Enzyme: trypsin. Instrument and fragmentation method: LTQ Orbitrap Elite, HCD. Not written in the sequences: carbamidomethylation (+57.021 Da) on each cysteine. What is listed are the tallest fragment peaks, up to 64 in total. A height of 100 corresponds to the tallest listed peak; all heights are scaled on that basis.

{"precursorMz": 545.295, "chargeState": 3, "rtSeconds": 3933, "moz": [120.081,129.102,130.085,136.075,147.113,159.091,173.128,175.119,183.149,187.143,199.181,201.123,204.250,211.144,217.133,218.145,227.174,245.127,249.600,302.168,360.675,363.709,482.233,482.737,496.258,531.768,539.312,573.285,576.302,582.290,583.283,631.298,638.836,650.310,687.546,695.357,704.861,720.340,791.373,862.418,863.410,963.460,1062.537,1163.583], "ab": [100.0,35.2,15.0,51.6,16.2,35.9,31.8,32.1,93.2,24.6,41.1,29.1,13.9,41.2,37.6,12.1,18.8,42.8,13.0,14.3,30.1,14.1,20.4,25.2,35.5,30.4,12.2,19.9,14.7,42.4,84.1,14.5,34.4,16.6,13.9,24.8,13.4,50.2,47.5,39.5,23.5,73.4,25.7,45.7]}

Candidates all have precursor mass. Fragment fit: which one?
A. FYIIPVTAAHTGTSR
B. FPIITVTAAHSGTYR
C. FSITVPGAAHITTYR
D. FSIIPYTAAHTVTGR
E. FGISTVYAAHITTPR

B. Compare the matched b and y ions: 1 for A, 15 for B, 1 for C, 1 for D and 1 for E.

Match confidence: very high, 99%
Peak identities: {"F immonium": 120.081, "Y immonium": 136.075, "internal TV-CO": 173.128, "y1": 175.119, "internal PI-CO": 183.149, "internal II-CO": 199.181, "internal TV": 201.123, "internal PI": 211.144, "a2": 217.133, "internal II": 227.174, "b2": 245.127, "y6^2": 360.675, "y9^2": 482.233, "y4": 496.258, "y10^2": 531.768, "y11-H2O^2": 573.285, "y11^2": 582.290, "y5": 583.283, "y12^2": 638.836, "y6": 720.340, "y7": 791.373, "y8": 862.418, "y9": 963.460, "y10": 1062.537, "y11": 1163.583}